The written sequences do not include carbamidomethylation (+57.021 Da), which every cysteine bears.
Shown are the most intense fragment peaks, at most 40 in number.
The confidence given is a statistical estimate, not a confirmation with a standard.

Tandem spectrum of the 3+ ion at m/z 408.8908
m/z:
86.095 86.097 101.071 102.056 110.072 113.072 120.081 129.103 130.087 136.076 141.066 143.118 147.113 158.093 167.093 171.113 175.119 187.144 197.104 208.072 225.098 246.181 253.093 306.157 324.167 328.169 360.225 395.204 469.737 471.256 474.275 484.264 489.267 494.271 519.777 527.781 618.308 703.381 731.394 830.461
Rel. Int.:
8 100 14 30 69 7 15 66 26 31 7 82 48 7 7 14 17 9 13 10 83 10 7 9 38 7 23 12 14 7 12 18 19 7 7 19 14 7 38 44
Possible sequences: {"AVSHVLEEGGVK": 0.99}
PTMs: none
Molecular formula: C53H89N15O18
Calculated mass: 1223.6510 Da
Precursor error: -0.4 ppm
Matched intensity: 81%
Bond coverage: 9 of 11
Ions assigned:
- immonium L/I, 86.097
- immonium E, 102.056
- immonium H, 110.072
- y1-H2O, 129.103
- y1-NH3, 130.087
- a2, 143.118
- y1, 147.113
- b2, 171.113
- internal SH-CO, 197.104
- internal SH, 225.098
- y2, 246.181
- internal VSH-H2O, 306.157
- internal VSH, 324.167
- y4, 360.225
- b4, 395.204
- y5-H2O, 471.256
- y9²⁺, 484.264
- y5, 489.267
- b5, 494.271
- y10²⁺, 527.781
- y6, 618.308
- y7, 731.394
- y8, 830.461

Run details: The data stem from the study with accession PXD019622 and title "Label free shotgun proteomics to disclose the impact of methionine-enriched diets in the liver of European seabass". The sample under study is from Dicentrarchus labrax. Sample details: material: liver; time: 85 days of feeding. Protein digestion was performed with trypsin. Spectra were acquired on Q Exactive.